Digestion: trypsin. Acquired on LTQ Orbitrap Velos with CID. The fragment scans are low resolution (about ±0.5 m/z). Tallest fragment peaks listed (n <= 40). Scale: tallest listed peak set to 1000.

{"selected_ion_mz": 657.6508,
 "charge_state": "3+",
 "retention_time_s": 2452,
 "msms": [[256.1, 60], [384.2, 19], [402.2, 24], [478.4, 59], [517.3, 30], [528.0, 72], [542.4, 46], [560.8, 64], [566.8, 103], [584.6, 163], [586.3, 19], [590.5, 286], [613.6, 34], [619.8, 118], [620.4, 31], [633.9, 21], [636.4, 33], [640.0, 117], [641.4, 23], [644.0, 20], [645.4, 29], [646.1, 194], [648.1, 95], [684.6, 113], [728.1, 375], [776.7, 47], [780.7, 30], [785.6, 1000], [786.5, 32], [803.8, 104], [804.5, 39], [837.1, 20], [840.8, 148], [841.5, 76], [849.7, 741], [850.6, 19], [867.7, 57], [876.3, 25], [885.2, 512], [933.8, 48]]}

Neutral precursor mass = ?
Mass (neutral) 1969.931 Da, computed as (m/z − 1.00728) × 3.

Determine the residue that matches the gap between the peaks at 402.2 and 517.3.
The peaks are 115.1 apart, matching aspartate (D) with residue mass 115.0.

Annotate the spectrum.
  256.1 b3-H2O
  402.2 b4
  478.4 y8^2
  517.3 b5
  528.0 y9^2
  566.8 y15^3
  584.6 y10^2 or y16-H2O^3
  590.5 y16^3
  619.8 y11^2 or y17^3
  641.4 y5
  684.6 y12^2
  728.1 y13^2
  785.6 y14^2
  804.5 b8
  840.8 y15-H2O^2 or y15-NH3^2
  849.7 y15^2
  885.2 y16^2

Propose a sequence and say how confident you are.
DSAQDSEAIVSINHEVTR
Conf.: 0.99
Other candidates: none in contention

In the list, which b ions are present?
b4, b5 and b8.